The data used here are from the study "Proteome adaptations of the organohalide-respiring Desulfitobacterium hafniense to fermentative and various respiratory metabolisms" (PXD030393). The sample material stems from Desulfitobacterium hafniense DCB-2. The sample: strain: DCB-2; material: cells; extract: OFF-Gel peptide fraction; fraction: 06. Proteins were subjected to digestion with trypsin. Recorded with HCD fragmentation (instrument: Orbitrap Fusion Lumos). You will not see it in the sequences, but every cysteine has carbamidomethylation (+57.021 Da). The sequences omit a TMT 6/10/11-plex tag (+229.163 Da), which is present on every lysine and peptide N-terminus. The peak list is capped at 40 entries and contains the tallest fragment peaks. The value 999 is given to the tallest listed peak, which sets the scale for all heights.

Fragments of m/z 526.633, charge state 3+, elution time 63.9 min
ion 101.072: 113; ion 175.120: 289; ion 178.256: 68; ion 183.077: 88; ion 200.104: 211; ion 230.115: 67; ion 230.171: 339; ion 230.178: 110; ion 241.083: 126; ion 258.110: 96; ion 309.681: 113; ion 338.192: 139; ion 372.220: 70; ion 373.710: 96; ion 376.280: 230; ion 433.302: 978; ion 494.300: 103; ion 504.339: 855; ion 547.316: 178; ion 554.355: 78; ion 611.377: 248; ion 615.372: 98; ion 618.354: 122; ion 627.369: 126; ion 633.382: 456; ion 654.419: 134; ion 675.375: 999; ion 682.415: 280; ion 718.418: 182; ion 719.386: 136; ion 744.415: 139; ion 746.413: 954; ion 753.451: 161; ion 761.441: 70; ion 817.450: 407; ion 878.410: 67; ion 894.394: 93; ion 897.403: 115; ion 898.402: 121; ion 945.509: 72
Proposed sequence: LM[Oxidation]GAGAAQEAGK, 99%
Mods: oxidation on M2; Explained intensity: 79%; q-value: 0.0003; Measured neutral mass: 1576.877 Da; Termini: one end was not made by the enzyme
What each peak is:
- 376.280: y1
- 433.302: y2
- 504.339: y3
- 633.382: y4
- 761.441: y5
- 547.316: b3
- 618.354: b4
- 675.375: b5
- 746.413: b6
- 817.450: b7
- 945.509: b8
- 615.372: y4-H2O
- 744.415: y5-NH3
- 372.220: y5-H2O++
- 554.355: b4-CH4SO
- 611.377: b5-CH4SO
- 682.415: b6-CH4SO
- 753.451: b7-CH4SO
- 718.418: a6
- 200.104: internal-AQ
- 230.115: internal-QE-CO
- 258.110: internal-QE
- 101.072: immonium Q
- 230.171: tag ion